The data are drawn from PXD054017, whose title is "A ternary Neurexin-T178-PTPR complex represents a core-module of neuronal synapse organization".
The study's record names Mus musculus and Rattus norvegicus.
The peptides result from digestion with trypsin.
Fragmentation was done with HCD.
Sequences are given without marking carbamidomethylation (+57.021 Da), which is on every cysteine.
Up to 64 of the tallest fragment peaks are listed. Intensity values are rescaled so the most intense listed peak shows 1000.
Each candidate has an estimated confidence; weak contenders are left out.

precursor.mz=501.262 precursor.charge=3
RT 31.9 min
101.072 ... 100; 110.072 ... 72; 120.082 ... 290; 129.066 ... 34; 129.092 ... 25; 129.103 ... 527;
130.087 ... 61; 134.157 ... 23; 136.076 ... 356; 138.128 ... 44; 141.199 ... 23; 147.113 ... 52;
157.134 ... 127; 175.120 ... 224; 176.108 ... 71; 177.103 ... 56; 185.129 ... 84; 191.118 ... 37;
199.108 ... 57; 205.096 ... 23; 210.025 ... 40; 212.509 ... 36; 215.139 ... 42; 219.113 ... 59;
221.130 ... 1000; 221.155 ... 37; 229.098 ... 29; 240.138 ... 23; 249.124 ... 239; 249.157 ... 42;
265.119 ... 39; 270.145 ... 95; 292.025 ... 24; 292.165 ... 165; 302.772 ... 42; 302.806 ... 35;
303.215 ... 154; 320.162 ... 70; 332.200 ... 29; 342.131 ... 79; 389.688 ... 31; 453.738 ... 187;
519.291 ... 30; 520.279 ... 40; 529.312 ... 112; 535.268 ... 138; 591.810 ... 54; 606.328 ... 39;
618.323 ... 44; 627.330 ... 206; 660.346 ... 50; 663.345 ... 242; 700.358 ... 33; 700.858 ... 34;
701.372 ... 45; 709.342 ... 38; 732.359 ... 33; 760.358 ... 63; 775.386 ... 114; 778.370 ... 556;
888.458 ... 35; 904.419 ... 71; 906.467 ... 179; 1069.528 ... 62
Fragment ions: y1 (175.120) | y2 (303.215) | y4 (519.291) | y5 (606.328) | y6 (663.345) | y7 (778.370) | y7^2 (389.688) | y8 (906.467) | y8^2 (453.738) | y9 (1069.528) | y9^2 (535.268) | y10^2 (591.810) | y11^2 (627.330) | y12^2 (700.858) | b2 (249.124) | b3 (320.162) | y7-H2O (760.358) | y8-H2O (888.458) | y11-H2O^2 (618.323) | a2 (221.130) | a3 (292.165) | int(AL-CO) (157.134) | int(AL) (185.129) | int(FA-CO) (191.118) | int(FA) (219.113) | int(FAL) (332.200) | int(LYKN(deam)) (520.279) | imm F (120.082) | imm Y (136.076)
Proposed sequence: TFALYKN(deam)GSSEKR
Estimated confidence: near certain
Modifications: deamidation on N7 | Elemental formula: C66H104N18O22 | Calculated mass: 1500.7573 Da | Neutral mass: 1500.764 Da | Residues whose order the peaks leave open: S10-E11